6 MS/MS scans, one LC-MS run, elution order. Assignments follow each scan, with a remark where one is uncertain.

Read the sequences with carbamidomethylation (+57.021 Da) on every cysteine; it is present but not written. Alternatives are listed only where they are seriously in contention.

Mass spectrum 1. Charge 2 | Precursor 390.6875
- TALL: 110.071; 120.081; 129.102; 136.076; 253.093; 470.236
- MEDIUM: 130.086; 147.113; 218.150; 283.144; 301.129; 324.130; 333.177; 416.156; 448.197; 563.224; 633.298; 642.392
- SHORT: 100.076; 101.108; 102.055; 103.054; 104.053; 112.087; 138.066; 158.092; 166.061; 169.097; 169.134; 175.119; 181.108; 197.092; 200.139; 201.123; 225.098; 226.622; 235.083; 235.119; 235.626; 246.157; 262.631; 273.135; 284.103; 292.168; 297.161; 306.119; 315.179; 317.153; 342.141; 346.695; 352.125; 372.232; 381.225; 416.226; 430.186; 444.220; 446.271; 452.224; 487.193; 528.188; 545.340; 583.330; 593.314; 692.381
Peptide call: no reliable match

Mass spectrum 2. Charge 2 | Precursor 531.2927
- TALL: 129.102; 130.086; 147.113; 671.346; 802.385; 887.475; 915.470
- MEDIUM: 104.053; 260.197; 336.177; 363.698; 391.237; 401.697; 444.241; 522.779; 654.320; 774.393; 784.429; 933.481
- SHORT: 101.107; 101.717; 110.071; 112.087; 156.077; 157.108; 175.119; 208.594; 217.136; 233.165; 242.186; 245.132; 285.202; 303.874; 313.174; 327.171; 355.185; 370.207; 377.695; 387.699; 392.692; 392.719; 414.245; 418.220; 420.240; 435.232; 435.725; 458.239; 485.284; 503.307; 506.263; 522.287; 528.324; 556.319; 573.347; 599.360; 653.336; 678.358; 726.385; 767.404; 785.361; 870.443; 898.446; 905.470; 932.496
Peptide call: RKEAADMLK (prob. 0.99)
Modified residues: none; Elemental formula: C44H80N14O14S; Matched intensity: 82%
Matched peaks: Imm-K at 101.107, Imm-M at 104.053, Imm-R-NH3 at 112.087, y1-H2O at 129.102, y1-NH3 at 130.086, y1 at 147.113, int. ML-CO at 217.136, y2-H2O at 242.186, int. ML at 245.132, y2 at 260.197, b2 at 285.202, b6-H2O^2 at 327.171, b6^2 at 336.177, y3 at 391.237, b7-H2O^2 at 392.692, b7^2 at 401.697, b3 at 414.245, b8^2 at 458.239, b4 at 485.284, y4 at 506.263, prec-H2O^2 at 522.287, prec-NH3^2 at 522.779, a5 at 528.324, b5 at 556.319, b6-H2O at 653.336, b6-NH3 at 654.320, b6 at 671.346, a7 at 774.393, b7-NH3 at 785.361, b7 at 802.385, a8 at 887.475, b8-NH3 at 898.446, y8 at 905.470, b8 at 915.470

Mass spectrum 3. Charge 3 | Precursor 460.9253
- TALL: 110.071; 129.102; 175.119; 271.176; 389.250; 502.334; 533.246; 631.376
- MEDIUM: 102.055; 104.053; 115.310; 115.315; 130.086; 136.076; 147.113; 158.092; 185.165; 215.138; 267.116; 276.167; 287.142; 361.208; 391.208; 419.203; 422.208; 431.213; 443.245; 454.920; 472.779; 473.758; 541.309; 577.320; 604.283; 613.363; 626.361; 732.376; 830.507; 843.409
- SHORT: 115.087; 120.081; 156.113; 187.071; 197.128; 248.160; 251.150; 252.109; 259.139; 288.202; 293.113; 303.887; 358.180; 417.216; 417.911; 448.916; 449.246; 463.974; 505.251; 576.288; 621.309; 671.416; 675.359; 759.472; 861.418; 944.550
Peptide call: EGLHNAKEILTR (prob. 0.99)
Modified residues: none; Elemental formula: C59H101N19O19; Matched intensity: 58%
Matched peaks: a1 at 102.055, Imm-H at 110.071, y1-NH3 at 158.092, y1 at 175.119, b2 at 187.071, int. LT-H2O at 197.128, int. LT at 215.138, int. LH at 251.150, int. HN at 252.109, y2-NH3 at 259.139, y2 at 276.167, y9^3 at 361.208, y3 at 389.250, y11^3 at 417.911, b4-H2O at 419.203, b8-H2O^2 at 431.213, prec-H2O^3 at 454.920, y8^2 at 472.779, y4 at 502.334, b5-H2O at 533.246, y9^2 at 541.309, b6-H2O at 604.283, y5-H2O at 613.363, y11^2 at 626.361, y5 at 631.376, b7-H2O at 732.376, y6 at 759.472, y7 at 830.507, b8-H2O at 861.418, y8 at 944.550

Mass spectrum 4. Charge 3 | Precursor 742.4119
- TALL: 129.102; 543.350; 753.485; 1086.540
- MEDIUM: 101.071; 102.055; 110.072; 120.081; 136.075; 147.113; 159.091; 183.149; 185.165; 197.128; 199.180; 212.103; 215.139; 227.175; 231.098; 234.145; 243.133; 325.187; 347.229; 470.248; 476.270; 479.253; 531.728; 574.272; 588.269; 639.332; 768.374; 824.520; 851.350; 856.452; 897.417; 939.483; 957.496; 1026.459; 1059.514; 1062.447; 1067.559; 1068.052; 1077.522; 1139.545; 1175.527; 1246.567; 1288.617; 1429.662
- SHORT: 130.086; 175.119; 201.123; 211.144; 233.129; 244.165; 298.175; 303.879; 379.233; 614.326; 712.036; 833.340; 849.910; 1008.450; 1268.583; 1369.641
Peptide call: LLPEVHEDGSPNLAPIPVTVK (prob. 0.90)
Modified residues: none; Elemental formula: C101H165N25O31; Matched intensity: 43%
Matched peaks: Imm-E at 102.055, Imm-H at 110.072, y1-H2O at 129.102, y1-NH3 at 130.086, y1 at 147.113, a2 at 199.180, y4-NH3^2 at 215.139, b2 at 227.175, int. PVT at 298.175, int. PNL at 325.187, y3 at 347.229, int. APIP at 379.233, y5 at 543.350, y7 at 753.485, y8 at 824.520, b10-H2O at 1059.514, b10 at 1077.522, b12 at 1288.617
Another precursor seems to contribute: QREVTEITEIEEEYEISK, 3+, precursor 742.37. Ions: y2 at 234.145, y4 at 476.270, b5 at 614.326, y5 at 639.332, y6 at 768.374, b7 at 856.452, y7 at 897.417, b8 at 957.496, y8 at 1026.459, b9 at 1086.540, y9 at 1139.545, y10 at 1268.583, y11 at 1369.641

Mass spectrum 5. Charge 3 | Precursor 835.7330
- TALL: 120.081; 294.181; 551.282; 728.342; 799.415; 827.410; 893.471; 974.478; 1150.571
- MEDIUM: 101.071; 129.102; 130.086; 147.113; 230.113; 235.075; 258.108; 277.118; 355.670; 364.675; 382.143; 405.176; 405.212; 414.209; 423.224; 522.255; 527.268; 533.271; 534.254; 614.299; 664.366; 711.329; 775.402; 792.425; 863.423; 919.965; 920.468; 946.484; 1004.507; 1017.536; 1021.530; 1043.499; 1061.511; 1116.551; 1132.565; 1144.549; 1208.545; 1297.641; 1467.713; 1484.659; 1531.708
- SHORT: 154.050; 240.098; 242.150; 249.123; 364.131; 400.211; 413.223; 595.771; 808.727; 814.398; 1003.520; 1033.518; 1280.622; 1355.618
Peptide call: RAGGANSNVFSM[Oxidation]FEQTQIQEFK (prob. 0.99)
Modified residues: oxidation on M12; Elemental formula: C108H165N31O36S; Matched intensity: 93%
Matched peaks: Imm-Q at 101.071, Imm-F at 120.081, y1-H2O at 129.102, y1-NH3 at 130.086, y1 at 147.113, int. QT at 230.113, int. SM[Oxidation] at 235.075, int. EQ-H2O at 240.098, int. QI at 242.150, int. FE-CO at 249.123, int. EQ at 258.108, int. FE at 277.118, y2 at 294.181, b8-H2O^2 at 355.670, int. FSM[Oxidation]-H2O at 364.131, b8^2 at 364.675, int. FSM[Oxidation] at 382.143, int. FEQ at 405.176, y3-H2O at 405.212, b5 at 413.223, b9^2 at 414.209, y3 at 423.224, b11-H2O^2 at 522.255, b6 at 527.268, y4-H2O at 533.271, y4-NH3 at 534.254, y4 at 551.282, b12-H2O^2 at 595.771, b7 at 614.299, y5 at 664.366, b8 at 728.342, y6-NH3 at 775.402, y6 at 792.425, a9 at 799.415, prec-CH4SO^3 at 814.398, b9 at 827.410, y7 at 893.471, a10 at 946.484, b10 at 974.478, y8-H2O at 1003.520, y8-NH3 at 1004.507, y8 at 1021.530, a11 at 1033.518, b11-H2O at 1043.499, b11 at 1061.511, y9-H2O at 1132.565, b12-CH4SO at 1144.549, y9 at 1150.571, b12 at 1208.545, y10-NH3 at 1280.622, y10 at 1297.641, b13 at 1355.618, y12-CH4SO at 1467.713, b14 at 1484.659, y12 at 1531.708

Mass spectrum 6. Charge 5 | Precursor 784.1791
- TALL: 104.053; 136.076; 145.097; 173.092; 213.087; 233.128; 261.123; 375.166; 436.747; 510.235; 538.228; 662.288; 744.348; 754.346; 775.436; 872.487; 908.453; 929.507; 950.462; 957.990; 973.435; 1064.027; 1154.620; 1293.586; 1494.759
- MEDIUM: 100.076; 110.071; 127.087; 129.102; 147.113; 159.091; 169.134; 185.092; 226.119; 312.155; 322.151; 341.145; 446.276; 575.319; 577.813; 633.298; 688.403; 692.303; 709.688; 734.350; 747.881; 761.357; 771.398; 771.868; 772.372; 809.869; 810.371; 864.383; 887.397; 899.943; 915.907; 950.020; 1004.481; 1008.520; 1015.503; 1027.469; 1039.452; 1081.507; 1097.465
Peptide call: ATPYNYPVPVRDDGNMPDVPSHPQDPQGPSLEWLK (prob. 0.90)
Modified residues: none; Elemental formula: C175H258N46O55S; Matched intensity: 71%
Matched peaks: Imm-M at 104.053, Imm-H at 110.071, y1-H2O at 129.102, Imm-Y at 136.076, a2 at 145.097, y1 at 147.113, Imm-W at 159.091, b2 at 173.092, int. PS at 185.092, int. PD at 213.087, int. PQ at 226.119, int. PY-CO at 233.128, int. PY at 261.123, int. PDV at 312.155, int. PSH at 322.151, int. PQD at 341.145, int. PYN at 375.166, y7^2 at 436.747, y3 at 446.276, int. PYNY at 538.228, y4 at 575.319, y10^2 at 577.813, int. PDVPSH at 633.298, int. PSHPQD at 662.288, y5 at 688.403, b6-H2O at 692.303, y19^3 at 709.688, int. PYNYPV at 734.350, y13^2 at 747.881, y6 at 775.436, y7 at 872.487, b16-NH3^2 at 887.397, y16-NH3^2 at 899.943, y16^2 at 908.453, y8 at 929.507, y17^2 at 957.990, y27^3 at 1004.481, y18^2 at 1015.503, y19^2 at 1064.027, y10 at 1154.620, y13 at 1494.759

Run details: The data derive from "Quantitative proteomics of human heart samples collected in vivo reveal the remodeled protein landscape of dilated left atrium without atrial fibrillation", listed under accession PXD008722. Species of origin: Homo sapiens. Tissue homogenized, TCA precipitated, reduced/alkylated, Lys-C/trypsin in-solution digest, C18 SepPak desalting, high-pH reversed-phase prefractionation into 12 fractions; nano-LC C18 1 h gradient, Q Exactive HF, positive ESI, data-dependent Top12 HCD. Recorded for this sample: material: right atrium biopsy; clinical group: mitral valve regurgitation; fraction: 10. Cleaved with trypsin. The data were collected using HCD fragmentation.